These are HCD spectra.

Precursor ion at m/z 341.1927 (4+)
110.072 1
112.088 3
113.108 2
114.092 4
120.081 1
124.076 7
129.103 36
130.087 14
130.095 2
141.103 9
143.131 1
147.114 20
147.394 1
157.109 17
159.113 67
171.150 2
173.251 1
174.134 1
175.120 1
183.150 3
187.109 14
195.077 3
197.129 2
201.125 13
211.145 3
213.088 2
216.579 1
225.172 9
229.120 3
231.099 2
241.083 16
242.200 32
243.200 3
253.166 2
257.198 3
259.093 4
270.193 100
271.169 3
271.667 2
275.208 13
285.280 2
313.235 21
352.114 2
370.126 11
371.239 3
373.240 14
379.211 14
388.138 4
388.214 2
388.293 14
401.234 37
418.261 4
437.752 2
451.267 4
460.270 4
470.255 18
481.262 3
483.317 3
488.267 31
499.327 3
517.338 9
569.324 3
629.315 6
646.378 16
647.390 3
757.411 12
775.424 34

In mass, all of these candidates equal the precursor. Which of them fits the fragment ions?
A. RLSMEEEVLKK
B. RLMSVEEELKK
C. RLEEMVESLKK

Answer: B
Ion matches (b and y): 6 for A, 12 for B and 5 for C.

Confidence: near certain, 99%
Interpreted peaks: b2 at 270.193 | internal-SV-CO at 159.113 | b3 at 401.234 | y1-H2O at 129.103 | y6 at 775.424 | a2 at 242.200 | b4 at 488.267 | y1 at 147.114 | b4-H2O at 470.255 | internal-EE-H2O at 241.083 | y5 at 646.378 | y3 at 388.293 | y6-H2O^2 at 379.211 | internal-SV at 187.109 | a3 at 373.240 | y1-NH3 at 130.087 | internal-VE-CO at 201.125 | y2 at 275.208 | y6-H2O at 757.411 | internal-EEE-H2O at 370.126 | y4 at 517.338 | internal-EEE at 388.138 | a4 at 460.270 | internal-EE at 259.093 | b5-H2O at 569.324 | y2-H2O at 257.198 | y8^2 at 481.262 | imm. R-NH3 at 112.088 | y4-H2O at 499.327 | internal-VE at 229.120 | b2-NH3 at 253.166 | y7^2 at 437.752 | internal-EE-CO at 231.099 | y6^2 at 388.214